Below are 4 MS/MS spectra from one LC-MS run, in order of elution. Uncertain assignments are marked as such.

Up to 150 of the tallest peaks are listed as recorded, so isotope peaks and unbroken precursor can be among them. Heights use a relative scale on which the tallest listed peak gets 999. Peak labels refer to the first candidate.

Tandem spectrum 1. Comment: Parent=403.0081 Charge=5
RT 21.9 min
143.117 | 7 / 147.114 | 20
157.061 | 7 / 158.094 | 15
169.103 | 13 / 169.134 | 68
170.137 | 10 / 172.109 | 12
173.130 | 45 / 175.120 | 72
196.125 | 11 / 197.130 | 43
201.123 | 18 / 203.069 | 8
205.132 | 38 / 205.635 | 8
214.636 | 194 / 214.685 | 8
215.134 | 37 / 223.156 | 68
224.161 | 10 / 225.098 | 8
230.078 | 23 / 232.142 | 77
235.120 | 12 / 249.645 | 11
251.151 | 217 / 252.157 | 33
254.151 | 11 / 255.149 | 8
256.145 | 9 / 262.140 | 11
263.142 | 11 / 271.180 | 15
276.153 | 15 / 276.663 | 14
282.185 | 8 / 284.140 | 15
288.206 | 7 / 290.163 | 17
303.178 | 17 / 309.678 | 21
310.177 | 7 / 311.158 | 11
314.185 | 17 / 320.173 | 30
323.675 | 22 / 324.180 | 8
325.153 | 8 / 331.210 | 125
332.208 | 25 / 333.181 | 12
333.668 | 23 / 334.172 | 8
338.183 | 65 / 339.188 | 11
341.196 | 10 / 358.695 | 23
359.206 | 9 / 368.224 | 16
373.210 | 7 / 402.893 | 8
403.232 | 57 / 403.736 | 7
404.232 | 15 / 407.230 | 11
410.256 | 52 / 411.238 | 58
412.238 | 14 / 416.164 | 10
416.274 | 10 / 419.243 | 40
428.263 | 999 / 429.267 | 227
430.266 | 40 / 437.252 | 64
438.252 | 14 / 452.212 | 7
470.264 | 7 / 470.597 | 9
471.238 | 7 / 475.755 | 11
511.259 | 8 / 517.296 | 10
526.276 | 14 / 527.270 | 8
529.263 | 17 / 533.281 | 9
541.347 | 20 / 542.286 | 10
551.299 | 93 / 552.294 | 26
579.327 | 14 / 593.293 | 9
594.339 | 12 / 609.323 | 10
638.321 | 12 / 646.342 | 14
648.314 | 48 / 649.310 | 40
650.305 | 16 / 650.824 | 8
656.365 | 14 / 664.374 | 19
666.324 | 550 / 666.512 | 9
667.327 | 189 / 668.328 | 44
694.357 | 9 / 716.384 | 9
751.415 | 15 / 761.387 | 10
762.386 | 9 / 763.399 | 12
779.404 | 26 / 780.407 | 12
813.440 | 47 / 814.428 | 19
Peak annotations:
ion	m/z
y1	175.12
y2	232.14
y3	303.18
y5	579.33
y5^2+	290.16
y6	716.38
y6^2+	358.70
y7	813.44
y7^2+	407.23
y8^2+	475.76
y11^2+	650.31
b5	526.28
b12^2+	648.31
y1-NH3	158.09
b7-H2O	694.36
Best hit: GGKPWVSDFSHPHYLAGR
Match probability: 90%
Not ruled out: none
Calculated monoisotopic mass: 2009.9860 Da
Precursor mass error: +9.0 ppm
Share of listed intensity explained: 8%
Bond coverage: 9 of 17
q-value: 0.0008
Residues whose order the peaks leave open: G1-W5, V6-S7, D8-S10, Y14-L15

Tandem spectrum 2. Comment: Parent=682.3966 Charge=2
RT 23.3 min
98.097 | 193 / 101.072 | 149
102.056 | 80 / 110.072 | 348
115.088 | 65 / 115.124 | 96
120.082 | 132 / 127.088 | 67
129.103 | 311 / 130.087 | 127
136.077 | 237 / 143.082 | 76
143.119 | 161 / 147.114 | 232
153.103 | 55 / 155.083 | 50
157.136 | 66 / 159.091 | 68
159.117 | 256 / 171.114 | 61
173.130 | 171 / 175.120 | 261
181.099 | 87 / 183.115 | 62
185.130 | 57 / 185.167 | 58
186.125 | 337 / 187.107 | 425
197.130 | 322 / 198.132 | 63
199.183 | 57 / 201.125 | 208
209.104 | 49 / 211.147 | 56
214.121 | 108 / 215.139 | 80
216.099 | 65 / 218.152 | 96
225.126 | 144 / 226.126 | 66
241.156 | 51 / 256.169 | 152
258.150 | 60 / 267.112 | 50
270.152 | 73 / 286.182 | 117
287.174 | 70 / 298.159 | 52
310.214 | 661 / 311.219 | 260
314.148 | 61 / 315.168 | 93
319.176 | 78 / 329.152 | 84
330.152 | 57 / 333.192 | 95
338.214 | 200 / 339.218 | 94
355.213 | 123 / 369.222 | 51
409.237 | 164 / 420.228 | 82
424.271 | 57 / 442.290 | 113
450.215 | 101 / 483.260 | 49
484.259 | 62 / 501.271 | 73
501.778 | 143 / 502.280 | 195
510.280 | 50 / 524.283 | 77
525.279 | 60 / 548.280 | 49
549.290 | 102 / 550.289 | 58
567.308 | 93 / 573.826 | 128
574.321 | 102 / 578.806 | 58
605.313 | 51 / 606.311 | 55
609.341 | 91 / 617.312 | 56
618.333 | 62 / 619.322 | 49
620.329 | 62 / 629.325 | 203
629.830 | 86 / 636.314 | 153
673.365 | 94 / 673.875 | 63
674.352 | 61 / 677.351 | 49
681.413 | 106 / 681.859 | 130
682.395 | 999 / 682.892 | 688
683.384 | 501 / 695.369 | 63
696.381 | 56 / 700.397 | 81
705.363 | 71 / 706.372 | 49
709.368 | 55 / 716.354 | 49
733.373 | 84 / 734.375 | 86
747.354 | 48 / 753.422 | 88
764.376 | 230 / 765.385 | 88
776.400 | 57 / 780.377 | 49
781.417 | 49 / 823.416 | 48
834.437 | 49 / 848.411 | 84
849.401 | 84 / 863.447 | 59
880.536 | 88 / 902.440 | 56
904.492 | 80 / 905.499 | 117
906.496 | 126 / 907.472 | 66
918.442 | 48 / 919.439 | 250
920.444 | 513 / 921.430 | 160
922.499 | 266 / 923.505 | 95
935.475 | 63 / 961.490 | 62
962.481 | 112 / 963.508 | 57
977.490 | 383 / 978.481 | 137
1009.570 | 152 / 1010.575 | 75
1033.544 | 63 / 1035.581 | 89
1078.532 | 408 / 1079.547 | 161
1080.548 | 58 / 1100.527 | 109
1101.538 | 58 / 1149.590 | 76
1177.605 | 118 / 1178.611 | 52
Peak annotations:
ion	m/z
y1	147.11
y2	218.15
y3	355.21
y4	484.26
y8	922.50
y9	1035.58
b3	442.29
b7	880.54
b8	1009.57
b9^2+	573.83
b10^2+	609.34
y1-H2O	129.10
y1-NH3	130.09
y2-NH3	201.13
y8-H2O	904.49
b3-H2O	424.27
a1	115.12
precursor-NH3^2+	673.88
precursor^2+	682.40
Imm-E	102.06
Imm-H	110.07
Imm-W	159.09
precursor^2+ iso1	682.89
y8 iso1	923.51
b8 iso1	1010.58
Best hit: K(+14.02)WLPELVEHAK
Match probability: 90%
Not ruled out: none
Calculated monoisotopic mass: 1362.7660 Da
Precursor mass error: +9.3 ppm
Share of listed intensity explained: 25%
Bond coverage: 6 of 10
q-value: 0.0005
Residues whose order the peaks leave open: K1-W2, P4-V7

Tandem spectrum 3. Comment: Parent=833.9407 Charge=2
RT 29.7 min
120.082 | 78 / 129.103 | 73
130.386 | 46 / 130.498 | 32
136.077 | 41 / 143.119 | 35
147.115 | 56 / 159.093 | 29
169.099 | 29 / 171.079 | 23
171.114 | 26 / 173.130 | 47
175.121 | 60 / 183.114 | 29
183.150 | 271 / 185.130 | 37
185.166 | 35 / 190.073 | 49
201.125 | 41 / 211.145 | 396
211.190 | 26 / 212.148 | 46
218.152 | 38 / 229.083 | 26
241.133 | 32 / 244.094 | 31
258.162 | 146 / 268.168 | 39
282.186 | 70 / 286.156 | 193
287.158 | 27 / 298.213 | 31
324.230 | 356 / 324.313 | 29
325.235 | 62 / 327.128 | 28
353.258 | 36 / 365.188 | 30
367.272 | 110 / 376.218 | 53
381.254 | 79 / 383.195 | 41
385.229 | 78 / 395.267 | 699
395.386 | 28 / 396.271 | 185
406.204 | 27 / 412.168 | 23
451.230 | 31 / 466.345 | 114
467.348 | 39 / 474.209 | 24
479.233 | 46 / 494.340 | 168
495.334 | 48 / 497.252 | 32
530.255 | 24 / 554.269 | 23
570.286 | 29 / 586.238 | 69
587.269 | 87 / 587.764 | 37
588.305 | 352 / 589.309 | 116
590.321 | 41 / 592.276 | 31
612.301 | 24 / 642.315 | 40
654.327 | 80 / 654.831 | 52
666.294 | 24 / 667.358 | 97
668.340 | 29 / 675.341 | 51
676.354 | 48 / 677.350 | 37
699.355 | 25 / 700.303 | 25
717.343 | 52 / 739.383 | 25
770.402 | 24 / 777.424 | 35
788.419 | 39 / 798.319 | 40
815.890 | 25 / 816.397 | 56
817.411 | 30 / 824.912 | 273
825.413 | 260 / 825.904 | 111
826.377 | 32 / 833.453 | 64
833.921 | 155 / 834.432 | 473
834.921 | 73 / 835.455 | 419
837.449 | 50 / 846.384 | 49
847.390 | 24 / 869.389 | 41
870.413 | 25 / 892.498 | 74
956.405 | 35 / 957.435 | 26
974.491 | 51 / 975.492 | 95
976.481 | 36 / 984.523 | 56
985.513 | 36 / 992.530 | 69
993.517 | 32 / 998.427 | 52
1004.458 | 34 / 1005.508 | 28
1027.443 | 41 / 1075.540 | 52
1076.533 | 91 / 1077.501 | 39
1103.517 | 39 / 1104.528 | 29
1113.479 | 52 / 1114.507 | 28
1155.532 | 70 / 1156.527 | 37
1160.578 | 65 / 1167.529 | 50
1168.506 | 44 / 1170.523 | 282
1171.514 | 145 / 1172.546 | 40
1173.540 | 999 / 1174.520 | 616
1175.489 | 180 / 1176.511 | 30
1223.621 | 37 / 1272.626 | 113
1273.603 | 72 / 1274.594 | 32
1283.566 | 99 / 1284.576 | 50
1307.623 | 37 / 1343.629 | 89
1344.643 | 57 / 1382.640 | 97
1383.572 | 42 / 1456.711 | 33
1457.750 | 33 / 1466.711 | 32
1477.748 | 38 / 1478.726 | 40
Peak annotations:
ion	m/z
y1	147.12
y2	218.15
y4	376.22
y6	588.31
y7	717.34
y8	846.38
y11	1173.54
y11^2+	587.27
y12	1272.63
y13	1343.63
y14	1456.71
b2	211.15
b3	324.23
b4	395.27
b5	494.34
y1-H2O	129.10
y2-NH3	201.13
y6-H2O	570.29
y9-H2O	957.44
y11-H2O	1155.53
a2	183.15
a4	367.27
precursor-H2O^2+	824.91
internal-AV-CO	143.12
internal-AV	171.11
internal-LA	185.13
internal-AVP	268.17
internal-LLA	298.21
internal-LAVP	381.25
internal-PTEEE	586.24
b2 iso1	212.15
b3 iso1	325.24
b4 iso1	396.27
y6 iso1	589.31
precursor-H2O^2+ iso1	825.41
y8 iso1	847.39
y11-H2O iso1	1156.53
y13 iso1	1344.64
Best hit: PLLAVPTEEEPDSAAK
Match probability: 99%
Not ruled out: none
Calculated monoisotopic mass: 1665.8461 Da
Precursor mass error: +12.4 ppm
Share of listed intensity explained: 44%
Bond coverage: 10 of 15
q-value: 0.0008
Residues whose order the peaks leave open: P1-L2, P6-E8, P11-D12, S13-A14

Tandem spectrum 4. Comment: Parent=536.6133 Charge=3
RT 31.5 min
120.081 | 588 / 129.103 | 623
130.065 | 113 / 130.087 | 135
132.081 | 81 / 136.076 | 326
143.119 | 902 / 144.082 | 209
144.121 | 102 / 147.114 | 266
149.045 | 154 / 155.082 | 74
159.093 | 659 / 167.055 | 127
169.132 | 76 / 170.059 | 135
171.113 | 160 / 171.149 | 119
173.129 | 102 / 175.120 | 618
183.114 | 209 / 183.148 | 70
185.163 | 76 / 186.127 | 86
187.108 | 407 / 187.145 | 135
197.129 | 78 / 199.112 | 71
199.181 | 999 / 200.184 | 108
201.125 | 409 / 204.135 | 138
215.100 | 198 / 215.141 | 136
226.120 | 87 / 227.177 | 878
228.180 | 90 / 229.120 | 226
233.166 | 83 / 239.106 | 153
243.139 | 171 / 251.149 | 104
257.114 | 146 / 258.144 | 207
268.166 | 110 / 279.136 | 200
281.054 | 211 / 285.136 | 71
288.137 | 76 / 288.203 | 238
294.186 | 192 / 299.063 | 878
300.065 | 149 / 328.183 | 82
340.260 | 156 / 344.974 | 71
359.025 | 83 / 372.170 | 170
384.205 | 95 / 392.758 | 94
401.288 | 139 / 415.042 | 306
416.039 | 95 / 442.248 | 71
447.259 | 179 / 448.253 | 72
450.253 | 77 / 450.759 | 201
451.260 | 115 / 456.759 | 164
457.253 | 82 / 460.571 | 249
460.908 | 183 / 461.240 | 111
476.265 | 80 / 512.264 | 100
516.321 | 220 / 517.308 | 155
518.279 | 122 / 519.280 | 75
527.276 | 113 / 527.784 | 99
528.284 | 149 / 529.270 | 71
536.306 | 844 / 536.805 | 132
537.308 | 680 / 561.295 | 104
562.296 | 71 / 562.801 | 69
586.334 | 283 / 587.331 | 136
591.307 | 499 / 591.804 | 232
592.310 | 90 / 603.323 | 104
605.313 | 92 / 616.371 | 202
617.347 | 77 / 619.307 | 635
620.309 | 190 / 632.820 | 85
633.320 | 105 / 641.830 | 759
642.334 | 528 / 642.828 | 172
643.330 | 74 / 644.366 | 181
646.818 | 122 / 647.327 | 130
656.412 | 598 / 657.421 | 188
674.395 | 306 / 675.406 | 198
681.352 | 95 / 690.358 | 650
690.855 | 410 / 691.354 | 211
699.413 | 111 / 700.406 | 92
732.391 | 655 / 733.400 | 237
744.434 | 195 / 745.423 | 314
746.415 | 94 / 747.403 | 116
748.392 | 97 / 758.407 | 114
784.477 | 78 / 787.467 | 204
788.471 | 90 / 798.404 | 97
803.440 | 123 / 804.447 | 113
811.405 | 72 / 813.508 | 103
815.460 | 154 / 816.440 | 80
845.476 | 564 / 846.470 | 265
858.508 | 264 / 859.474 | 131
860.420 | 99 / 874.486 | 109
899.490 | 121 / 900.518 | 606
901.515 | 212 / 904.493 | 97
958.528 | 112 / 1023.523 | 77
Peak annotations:
ion	m/z
y1	175.12
y4	476.27
y5	605.31
y10^2+	591.31
y11^2+	641.83
y12^2+	690.36
y12^3+	460.57
b2	229.12
y11-H2O^2+	632.82
y11-NH3^2+	633.32
y12-H2O^2+	681.35
a2	201.13
Imm-F	120.08
y12^3+ iso1	460.91
y12^3+ iso2	461.24
y10^2+ iso1	591.80
y10^2+ iso2	592.31
y11^2+ iso1	642.33
y12^2+ iso1	690.86
y12^2+ iso2	691.35
Best hit: LDPTGTFEK(+14.02)EMIGR
Match probability: 60%
Not ruled out: LDPTGTFE(+14.02)KEMIGR [25%]; none of these [15%]
Positional isomers that this scan does not fully resolve.

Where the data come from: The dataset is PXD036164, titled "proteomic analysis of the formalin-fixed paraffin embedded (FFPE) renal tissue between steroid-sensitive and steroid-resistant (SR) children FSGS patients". Species of origin: Homo sapiens. Sample conditions: material: kidney biopsy, formalin-fixed paraffin-embedded; clinical group: focal segmental glomerulosclerosis (children). Cleaved with trypsin. Setup: Q Exactive HF, HCD.